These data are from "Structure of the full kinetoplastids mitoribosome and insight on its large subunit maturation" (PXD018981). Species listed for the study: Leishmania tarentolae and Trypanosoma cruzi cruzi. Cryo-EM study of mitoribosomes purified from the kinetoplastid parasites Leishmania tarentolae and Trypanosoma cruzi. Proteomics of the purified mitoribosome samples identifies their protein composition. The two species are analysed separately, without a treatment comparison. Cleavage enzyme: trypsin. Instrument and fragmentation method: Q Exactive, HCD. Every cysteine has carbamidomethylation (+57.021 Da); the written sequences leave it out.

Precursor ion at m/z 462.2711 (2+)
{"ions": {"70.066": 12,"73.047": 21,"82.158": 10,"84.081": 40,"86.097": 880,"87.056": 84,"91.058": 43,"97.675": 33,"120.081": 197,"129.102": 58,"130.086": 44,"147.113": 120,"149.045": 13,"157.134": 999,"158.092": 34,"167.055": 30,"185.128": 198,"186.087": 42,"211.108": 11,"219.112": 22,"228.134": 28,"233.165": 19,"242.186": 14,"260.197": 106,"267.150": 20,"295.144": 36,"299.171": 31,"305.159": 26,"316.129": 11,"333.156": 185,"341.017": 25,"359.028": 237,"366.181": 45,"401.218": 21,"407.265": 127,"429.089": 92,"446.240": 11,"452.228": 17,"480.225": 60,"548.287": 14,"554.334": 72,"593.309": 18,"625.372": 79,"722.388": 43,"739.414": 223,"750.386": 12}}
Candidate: ALNAFFLK
ID confidence: 99%
Modifications: none; Explained intensity: 85%; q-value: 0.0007; Protein: DUF4460 domain-containing protein (LtaPh_2619800, A0A640KJ79); Measured neutral mass: 922.528 Da
Peaks accounted for:
84.08 → Imm-K-NH3
86.10 → Imm-L/I
87.06 → Imm-N
120.08 → Imm-F
129.10 → y1-H2O
130.09 → y1-NH3
147.11 → y1
157.13 → a2
158.09 → int NA-CO
185.13 → b2
186.09 → int NA
219.11 → int AF
228.13 → int LN
242.19 → y2-H2O
260.20 → y2
267.15 → int FF-CO
295.14 → int FF
299.17 → b3
333.16 → int NAF
366.18 → int AFF
407.27 → y3
446.24 → int LNAF
480.23 → int NAFF
554.33 → y4
625.37 → y5
722.39 → y6-NH3
739.41 → y6